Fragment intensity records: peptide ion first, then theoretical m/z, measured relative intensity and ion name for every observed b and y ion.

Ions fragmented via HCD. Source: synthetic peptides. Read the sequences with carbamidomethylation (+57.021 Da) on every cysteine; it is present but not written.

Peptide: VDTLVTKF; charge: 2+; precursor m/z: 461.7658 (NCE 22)
166.086;33.0 [y1] | 215.103;73.0 [b2] | 294.181;15.0 [y2] | 304.194;1.0 [y5^2] | 316.150;32.0 [b3] | 354.718;18.0 [y6^2] |
379.226;4.0 [b7^2] | 395.229;31.0 [y3] | 412.232;3.0 [y7^2] | 429.234;17.0 [b4] | 494.297;74.0 [y4] | 528.303;16.0 [b5] |
607.381;34.0 [y5] | 629.350;10.0 [b6] | 708.429;100.0 [y6] | 757.445;9.0 [b7] | 823.456;57.0 [y7]

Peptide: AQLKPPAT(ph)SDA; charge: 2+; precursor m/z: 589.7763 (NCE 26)
200.103;100.0 [b2] | 205.082;14.0 [y2] | 292.114;4.0 [y3] | 313.187;41.0 [b3] | 441.282;9.0 [b4] | 545.252;17.0 [b10^2] |
706.425;19.0 [b7] | 738.271;68.0 [y7] | 866.366;19.0 [y8] | 979.450;32.0 [y9]

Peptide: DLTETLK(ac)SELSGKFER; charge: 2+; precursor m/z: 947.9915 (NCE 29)
175.119;21.0 [y1] | 229.118;16.0 [b2] | 330.166;10.0 [b3] | 451.230;17.0 [y3] | 560.256;11.0 [b5] | 611.825;8.0 [y10^2] |
636.346;25.0 [y5] | 673.340;6.0 [b6] | 718.891;26.0 [y12^2] | 723.378;40.0 [y6] | 783.412;25.0 [y13^2] | 833.936;29.0 [y14^2] |
836.462;23.0 [y7] | 843.446;8.0 [b7] | 930.478;6.0 [b8] | 965.505;24.0 [y8] | 1052.537;100.0 [y9] | 1222.643;71.0 [y10] |
1335.727;34.0 [y11] | 1436.774;38.0 [y12] | 1565.817;11.0 [y13]

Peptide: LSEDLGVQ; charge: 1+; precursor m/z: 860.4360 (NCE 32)
147.076;63.0 [y1] | 201.123;54.0 [b2] | 246.145;17.0 [y2] | 303.166;11.0 [y3] | 416.250;14.0 [y4] | 445.193;100.0 [b4] |
615.298;31.0 [b6] | 714.367;13.0 [b7]

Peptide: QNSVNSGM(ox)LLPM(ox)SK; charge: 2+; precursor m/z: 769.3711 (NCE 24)
234.145;4.0 [y2] | 243.109;10.0 [b2] | 330.141;5.0 [b3] | 381.180;2.0 [y3] | 429.209;4.0 [b4] | 478.233;100.0 [y4] |
543.252;2.0 [b5] | 555.270;1.0 [y10^2] | 591.317;12.0 [y5] | 604.804;1.0 [y11^2] | 704.401;5.0 [y6] | 851.437;2.0 [y7] |
908.458;8.0 [y8] | 947.425;3.0 [b9] | 995.490;9.0 [y9] | 1060.509;10.0 [b10] | 1109.533;20.0 [y10] | 1208.601;3.0 [y11] |
1295.633;7.0 [y12]

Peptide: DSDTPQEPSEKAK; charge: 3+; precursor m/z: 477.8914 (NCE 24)
147.113;1.0 [y1] | 203.066;20.0 [b2] | 218.150;1.0 [y2] | 318.093;5.0 [b3] | 330.190;14.0 [y6^2] | 346.245;1.0 [y3] |
419.141;12.0 [b4] | 458.740;2.0 [y8^2] | 507.267;100.0 [y9^2] | 557.791;34.0 [y10^2] | 562.320;2.0 [y5] | 615.304;53.0 [y11^2] |
644.252;2.0 [b6] | 658.820;7.0 [y12^2] | 659.372;23.0 [y6] | 788.415;6.0 [y7] | 916.473;2.0 [y8] | 1013.526;3.0 [y9]